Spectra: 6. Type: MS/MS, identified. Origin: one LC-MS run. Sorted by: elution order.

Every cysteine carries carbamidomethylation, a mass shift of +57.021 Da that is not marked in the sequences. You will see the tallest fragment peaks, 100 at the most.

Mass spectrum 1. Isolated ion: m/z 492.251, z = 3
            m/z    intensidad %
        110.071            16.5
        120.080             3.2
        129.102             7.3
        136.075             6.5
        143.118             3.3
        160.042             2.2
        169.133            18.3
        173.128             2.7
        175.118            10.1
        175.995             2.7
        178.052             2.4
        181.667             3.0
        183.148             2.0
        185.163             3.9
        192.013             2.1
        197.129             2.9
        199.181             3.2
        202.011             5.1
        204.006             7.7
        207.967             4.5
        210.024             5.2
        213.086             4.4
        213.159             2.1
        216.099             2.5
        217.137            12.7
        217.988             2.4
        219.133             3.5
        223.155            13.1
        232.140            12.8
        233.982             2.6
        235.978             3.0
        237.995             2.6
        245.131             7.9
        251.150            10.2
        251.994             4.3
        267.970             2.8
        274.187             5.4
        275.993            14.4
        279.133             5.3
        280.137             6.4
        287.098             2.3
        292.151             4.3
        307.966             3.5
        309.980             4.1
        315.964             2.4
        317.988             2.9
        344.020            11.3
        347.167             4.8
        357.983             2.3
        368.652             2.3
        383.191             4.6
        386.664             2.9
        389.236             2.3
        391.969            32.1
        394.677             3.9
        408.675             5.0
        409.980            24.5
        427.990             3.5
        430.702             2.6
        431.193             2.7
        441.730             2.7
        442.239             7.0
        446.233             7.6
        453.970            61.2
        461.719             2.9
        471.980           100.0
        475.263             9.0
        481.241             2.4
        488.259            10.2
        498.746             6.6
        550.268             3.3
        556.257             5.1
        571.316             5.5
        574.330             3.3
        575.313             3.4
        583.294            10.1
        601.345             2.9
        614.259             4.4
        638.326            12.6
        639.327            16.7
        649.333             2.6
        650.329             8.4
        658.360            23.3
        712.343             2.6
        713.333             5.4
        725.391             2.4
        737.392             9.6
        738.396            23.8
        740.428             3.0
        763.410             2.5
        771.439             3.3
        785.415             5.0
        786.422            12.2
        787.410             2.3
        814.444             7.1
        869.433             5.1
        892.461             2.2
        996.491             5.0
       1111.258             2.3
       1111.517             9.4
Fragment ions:
110.071,immonium H
223.155,a(2)
232.140,y(2)
251.150,b(2)
583.294,y(5)
175.118,y(1)
1111.517,y(11)
650.329,b(7)
446.233,y(4)
498.746,y(10)++
556.257,y(11)++
996.491,y(10)
347.167,y(3)
292.151,y(5)++
461.719,y(9)-NH3++
441.730,y(8)++
712.343,y(6)
763.410,b(8)
892.461,b(9)
Best candidate: HLIDGGGLEHVDGR
Match probability: 0.99
Modified residues: none | Theoretical neutral mass: 1473.7324 Da | Protein match: AAA+ ATPase domain-containing protein (Rv1204c, O05305) | Residues: 199-212 | Neutral mass: 1473.731 Da

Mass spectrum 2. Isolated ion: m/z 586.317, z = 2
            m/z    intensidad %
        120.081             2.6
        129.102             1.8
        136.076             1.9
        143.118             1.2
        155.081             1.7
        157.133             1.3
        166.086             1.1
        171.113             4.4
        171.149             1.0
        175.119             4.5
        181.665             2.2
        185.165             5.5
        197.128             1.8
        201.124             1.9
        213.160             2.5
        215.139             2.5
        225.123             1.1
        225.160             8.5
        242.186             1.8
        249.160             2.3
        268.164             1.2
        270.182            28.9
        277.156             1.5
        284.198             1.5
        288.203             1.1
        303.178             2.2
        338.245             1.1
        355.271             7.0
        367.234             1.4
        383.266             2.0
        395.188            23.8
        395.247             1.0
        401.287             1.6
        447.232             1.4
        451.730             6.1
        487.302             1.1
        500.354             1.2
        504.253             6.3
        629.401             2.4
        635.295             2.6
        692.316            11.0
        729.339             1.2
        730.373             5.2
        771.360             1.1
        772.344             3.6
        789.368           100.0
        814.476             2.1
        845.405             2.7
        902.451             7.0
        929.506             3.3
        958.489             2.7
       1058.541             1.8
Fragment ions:
789.368,y(8)
270.182,b(3)
395.188,y(8)++
692.316,y(7)
902.451,y(9)
355.271,a(4)
504.253,y(5)
451.730,y(9)++
185.165,internal VL-CO
175.119,y(1)
171.113,b(2)
772.344,y(8)-NH3
635.295,y(6)
213.160,internal VL
303.178,y(2)
383.266,b(4)
1058.541,y(11)
242.186,a(3)
155.081,internal PG
447.232,y(4)
367.234,internal GVLP
143.118,a(2)
268.164,internal LPG
771.360,y(8)-H2O
Best candidate: LGVLPGMGGSQR
Match probability: 0.99
Modified residues: none | Theoretical neutral mass: 1170.6179 Da | Protein match: Probable enoyl-CoA hydratase EchA8 (echA8, P9WNN9) | Residues: 134-145 | Neutral mass: 1170.619 Da

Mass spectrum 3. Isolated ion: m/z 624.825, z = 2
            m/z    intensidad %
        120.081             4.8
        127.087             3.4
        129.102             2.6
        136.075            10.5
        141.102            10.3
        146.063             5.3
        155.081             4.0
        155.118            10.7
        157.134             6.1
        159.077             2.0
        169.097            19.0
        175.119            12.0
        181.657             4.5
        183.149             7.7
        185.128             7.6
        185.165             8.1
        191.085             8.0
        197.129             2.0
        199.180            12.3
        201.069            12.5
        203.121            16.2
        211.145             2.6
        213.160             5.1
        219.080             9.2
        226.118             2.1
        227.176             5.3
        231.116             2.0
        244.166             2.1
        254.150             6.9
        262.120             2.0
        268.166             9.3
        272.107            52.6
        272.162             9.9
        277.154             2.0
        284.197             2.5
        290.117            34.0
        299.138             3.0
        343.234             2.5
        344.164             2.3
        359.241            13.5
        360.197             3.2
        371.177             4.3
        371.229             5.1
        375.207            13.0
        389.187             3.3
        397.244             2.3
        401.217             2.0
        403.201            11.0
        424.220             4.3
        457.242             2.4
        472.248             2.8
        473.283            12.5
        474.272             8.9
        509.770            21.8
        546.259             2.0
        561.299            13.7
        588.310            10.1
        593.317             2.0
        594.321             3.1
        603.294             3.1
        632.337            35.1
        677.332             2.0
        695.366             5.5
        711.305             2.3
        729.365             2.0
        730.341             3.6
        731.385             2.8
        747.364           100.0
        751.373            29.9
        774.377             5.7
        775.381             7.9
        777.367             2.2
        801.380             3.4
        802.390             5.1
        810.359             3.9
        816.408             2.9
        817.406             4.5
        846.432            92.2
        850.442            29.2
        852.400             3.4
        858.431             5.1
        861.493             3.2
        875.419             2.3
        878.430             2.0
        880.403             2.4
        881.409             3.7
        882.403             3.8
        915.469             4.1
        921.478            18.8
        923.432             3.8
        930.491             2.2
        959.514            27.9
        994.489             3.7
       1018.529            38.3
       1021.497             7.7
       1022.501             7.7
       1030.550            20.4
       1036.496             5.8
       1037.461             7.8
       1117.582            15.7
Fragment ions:
1018.529,y(9)
751.373,y(6)
850.442,y(7)
509.770,y(9)++
921.478,y(8)
203.121,a(2)
473.283,y(4)
175.119,y(1)
136.075,immonium Y
588.310,y(5)
268.166,internal PAV
360.197,y(3)
546.259,internal PAVYD
231.116,b(2)
Best candidate: VMPAVYDLANR
Match probability: 0.99
Modified residues: none | Theoretical neutral mass: 1247.6332 Da | Protein match: Glucose-6-phosphate 1-dehydrogenase 2 (zwf2, P9WN73) | Residues: 45-55 | Neutral mass: 1247.635 Da
Probably co-isolated: ILYYTGINYK (2+, m/z 624.34): b(2) 227.176, y(3) 424.220, y(5) 594.321, y(7) 858.431, y(8) 1021.497

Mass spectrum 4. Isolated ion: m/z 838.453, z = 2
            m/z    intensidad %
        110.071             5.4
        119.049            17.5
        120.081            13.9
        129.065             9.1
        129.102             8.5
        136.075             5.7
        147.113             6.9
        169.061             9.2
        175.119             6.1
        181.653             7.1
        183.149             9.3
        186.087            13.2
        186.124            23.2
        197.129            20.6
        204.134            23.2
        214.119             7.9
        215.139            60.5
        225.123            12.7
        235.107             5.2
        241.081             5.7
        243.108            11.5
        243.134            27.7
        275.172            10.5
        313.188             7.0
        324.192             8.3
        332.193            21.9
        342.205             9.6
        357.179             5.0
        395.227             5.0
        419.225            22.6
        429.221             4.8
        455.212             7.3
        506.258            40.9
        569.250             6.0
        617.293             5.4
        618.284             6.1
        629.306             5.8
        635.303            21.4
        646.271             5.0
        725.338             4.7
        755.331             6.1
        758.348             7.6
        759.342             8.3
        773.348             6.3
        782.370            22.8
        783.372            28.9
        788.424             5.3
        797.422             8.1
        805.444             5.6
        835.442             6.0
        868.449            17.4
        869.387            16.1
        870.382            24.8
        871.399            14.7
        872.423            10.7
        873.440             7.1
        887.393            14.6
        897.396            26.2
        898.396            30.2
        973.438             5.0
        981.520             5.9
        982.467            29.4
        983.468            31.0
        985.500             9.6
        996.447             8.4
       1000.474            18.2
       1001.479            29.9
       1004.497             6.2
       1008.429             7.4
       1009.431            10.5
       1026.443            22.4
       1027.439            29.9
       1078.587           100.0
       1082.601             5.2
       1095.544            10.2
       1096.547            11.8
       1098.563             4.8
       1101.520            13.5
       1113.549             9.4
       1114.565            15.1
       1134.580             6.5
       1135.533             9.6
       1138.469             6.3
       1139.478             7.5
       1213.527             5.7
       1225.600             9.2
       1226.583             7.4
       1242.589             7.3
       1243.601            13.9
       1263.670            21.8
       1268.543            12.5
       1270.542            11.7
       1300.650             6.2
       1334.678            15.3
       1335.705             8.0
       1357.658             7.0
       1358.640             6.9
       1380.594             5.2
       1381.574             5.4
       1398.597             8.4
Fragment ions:
1078.587,y(10)
215.139,a(2)
243.134,b(2)
1263.670,y(12)
868.449,y(8)
225.123,b(2)-H2O
342.205,b(3)
324.192,b(3)-H2O
797.422,y(7)
175.119,y(1)
981.520,y(9)
136.075,immonium Y
395.227,b(4)-H2O
Best candidate: ELVAGQPIATTYLGSR
Match probability: 0.99
Modified residues: none | Theoretical neutral mass: 1674.8941 Da | Protein match: Galactofuranosyltransferase GlfT1 (glfT1, P9WMX3) | Residues: 50-65 | Neutral mass: 1674.891 Da
Probably co-isolated: EIETYHNLLEGGQEDFESSGAGK (3+, m/z 837.38): y(1) 147.113, y(2) 204.134, y(3) 275.172, y(4) 332.193, y(5) 419.225, y(6) 506.258, y(7) 635.303, b(6) 773.348, y(8) 782.370, b(7) 887.393, y(9) 897.396, b(8) 1000.474, y(10) 1026.443, y(13) 1268.543

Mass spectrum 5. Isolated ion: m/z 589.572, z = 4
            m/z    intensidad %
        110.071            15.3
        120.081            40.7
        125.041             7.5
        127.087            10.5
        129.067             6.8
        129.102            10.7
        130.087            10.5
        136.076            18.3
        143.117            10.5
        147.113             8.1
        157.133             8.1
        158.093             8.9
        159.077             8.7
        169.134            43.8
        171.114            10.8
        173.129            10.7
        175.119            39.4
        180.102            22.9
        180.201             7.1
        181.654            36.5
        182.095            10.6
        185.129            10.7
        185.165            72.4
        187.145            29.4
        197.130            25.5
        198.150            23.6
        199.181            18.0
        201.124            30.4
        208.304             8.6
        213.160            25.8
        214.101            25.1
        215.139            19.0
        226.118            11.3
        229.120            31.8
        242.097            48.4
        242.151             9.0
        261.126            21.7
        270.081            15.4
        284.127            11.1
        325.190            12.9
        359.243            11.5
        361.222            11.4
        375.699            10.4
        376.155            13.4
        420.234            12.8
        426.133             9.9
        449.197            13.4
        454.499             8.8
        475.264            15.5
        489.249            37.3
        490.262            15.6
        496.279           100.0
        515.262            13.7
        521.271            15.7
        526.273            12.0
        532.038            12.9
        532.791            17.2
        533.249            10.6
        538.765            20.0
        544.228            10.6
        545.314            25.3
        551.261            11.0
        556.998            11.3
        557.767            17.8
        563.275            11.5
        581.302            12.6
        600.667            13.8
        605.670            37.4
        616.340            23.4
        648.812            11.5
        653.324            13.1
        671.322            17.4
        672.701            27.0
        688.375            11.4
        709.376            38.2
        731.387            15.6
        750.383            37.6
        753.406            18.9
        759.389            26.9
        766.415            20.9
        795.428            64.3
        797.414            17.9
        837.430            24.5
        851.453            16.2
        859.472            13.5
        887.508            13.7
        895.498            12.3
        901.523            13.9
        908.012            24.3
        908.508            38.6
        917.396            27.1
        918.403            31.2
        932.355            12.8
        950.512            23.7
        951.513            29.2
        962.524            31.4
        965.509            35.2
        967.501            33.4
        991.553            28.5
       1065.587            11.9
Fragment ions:
185.165,a(2)
175.119,y(1)
605.670,y(16)+++
962.524,b(8)-H2O
213.160,b(2)
545.314,y(5)
616.340,y(6)
766.415,y(14)++
753.406,y(7)
110.071,immonium H
859.472,y(15)++
359.243,y(3)
688.375,b(12)++
158.093,y(1)-NH3
Best candidate: VLQAEPWRPQAVLNHAGELAR
Match probability: 0.99
Modified residues: none | Theoretical neutral mass: 2354.2607 Da | Protein match: 8-amino-7-oxononanoate synthase 1 (bioF1, P9WQ87) | Residues: 285-305 | Neutral mass: 2354.259 Da

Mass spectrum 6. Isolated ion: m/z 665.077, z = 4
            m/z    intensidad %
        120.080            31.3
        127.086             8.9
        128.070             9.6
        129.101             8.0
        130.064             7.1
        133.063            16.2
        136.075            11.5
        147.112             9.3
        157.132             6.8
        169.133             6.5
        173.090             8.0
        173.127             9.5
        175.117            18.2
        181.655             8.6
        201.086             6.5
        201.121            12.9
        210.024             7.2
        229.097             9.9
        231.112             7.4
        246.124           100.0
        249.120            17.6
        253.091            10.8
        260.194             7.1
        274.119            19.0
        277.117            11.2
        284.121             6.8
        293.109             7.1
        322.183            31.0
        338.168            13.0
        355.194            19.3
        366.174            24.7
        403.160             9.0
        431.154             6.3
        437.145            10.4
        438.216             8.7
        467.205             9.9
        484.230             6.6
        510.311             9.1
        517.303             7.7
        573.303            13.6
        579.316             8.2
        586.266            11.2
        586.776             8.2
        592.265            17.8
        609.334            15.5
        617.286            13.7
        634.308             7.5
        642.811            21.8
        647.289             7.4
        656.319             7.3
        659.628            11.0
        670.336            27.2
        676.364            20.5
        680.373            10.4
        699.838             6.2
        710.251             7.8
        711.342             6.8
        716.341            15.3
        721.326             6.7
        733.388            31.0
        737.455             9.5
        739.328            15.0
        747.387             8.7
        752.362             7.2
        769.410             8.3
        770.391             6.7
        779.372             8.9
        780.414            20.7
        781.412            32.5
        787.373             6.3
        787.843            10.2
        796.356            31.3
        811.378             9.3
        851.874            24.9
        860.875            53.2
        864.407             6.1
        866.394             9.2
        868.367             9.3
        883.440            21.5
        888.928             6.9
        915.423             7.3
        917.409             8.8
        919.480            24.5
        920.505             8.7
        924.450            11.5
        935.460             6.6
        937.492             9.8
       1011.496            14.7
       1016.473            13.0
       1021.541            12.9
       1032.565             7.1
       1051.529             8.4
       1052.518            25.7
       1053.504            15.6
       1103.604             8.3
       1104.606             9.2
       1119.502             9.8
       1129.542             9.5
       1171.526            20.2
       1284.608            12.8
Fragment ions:
860.875,b(16)-H2O++
120.080,immonium F
733.388,y(7)
366.174,b(3)
919.480,y(9)
676.364,y(6)
592.265,b(5)
739.328,b(6)
253.091,b(2)
147.112,y(1)
868.367,b(7)
1104.606,y(11) isotope
1103.604,y(11)
579.316,y(5)
129.101,y(1)-H2O
1032.565,y(10)
721.326,b(6)-H2O
Best candidate: DHLPEFENDDSAALAISVGPPPTHK
Match probability: 0.90
Modified residues: none | Theoretical neutral mass: 2656.2769 Da | Protein match: Alkyl hydroperoxide reductase E (ahpE, P9WIE3) | Residues: 54-78 | Neutral mass: 2656.279 Da
Probably co-isolated: CIECFLCQNVCHVVR (3+, m/z 665.30): y(1) 175.117, b(2) 274.119, b(3) 403.160, y(5) 670.336, b(5) 710.251, y(7) 883.440, y(8) 1011.496, y(9) 1171.526, y(10) 1284.608

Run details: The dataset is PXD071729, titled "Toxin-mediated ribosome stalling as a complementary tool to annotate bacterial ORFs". Taxon: Mycobacterium tuberculosis H37Rv. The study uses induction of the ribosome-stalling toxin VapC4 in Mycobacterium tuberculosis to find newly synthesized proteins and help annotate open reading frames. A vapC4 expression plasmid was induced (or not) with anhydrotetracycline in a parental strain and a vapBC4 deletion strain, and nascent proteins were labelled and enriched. Proteins were subjected to digestion with trypsin. MS instrument: Orbitrap Eclipse.